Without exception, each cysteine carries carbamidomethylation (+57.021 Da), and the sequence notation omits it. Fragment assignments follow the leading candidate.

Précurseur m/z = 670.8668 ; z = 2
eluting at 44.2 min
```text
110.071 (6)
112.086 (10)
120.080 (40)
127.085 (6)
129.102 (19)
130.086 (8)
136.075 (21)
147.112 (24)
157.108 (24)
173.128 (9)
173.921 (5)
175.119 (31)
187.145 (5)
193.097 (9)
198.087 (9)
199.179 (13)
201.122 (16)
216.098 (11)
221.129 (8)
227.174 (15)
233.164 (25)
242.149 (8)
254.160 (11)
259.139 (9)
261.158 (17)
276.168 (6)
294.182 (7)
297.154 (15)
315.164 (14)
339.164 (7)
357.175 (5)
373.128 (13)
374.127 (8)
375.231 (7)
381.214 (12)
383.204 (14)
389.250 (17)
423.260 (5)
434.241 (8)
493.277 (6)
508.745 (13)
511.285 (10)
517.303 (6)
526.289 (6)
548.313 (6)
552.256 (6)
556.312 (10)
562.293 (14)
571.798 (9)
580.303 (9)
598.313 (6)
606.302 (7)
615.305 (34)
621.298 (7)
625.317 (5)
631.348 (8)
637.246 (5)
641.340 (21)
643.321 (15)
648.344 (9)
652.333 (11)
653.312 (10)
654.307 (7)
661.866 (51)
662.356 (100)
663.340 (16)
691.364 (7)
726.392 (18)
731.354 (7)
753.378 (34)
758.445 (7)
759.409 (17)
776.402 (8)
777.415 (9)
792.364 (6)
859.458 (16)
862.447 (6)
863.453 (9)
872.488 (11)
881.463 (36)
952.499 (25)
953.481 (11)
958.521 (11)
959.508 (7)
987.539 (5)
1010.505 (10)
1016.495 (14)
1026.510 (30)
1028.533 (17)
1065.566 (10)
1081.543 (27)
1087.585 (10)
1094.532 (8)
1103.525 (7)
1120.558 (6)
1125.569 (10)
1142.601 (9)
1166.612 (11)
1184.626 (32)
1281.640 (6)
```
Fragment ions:
m/z 175.12: y_1
m/z 276.17: y_2
m/z 389.25: y_3
m/z 859.46: y_7
m/z 958.52: y_8
m/z 1087.59: y_9
m/z 1184.63: y_10
m/z 254.16: b_2
m/z 383.20: b_3
m/z 726.39: b_6
m/z 952.50: b_8
m/z 1065.57: b_9
m/z 1166.61: b_10
m/z 157.11: y_1-H2O
m/z 259.14: y_2-NH3
m/z 598.31: y_5-NH3
m/z 562.29: b_5-NH3
m/z 661.87: precursor-H2O++
m/z 662.36: precursor-NH3++
m/z 112.09: R-NH3 immonium
m/z 120.08: F immonium
Hits:
* RPEVPFPEITR [99%]
Modifications: none; Formula: C61H97N17O17; Mass error: -4.3 ppm; Bonds covered: 8 of 10; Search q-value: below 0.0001; From protein: High mobility group protein 20A (HMG20A, Q9NP66); Protein positions: 125-135; Order taken from the database: P5-F6, P7-E8

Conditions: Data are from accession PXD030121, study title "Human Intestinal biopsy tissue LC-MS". Species: Homo sapiens. Sample conditions: material: colon biopsy tissue; clinical group: severe ulcerative colitis; treatment: none (no infliximab history). The digest was prepared with trypsin. Instrument: Orbitrap Exploris 480, HCD.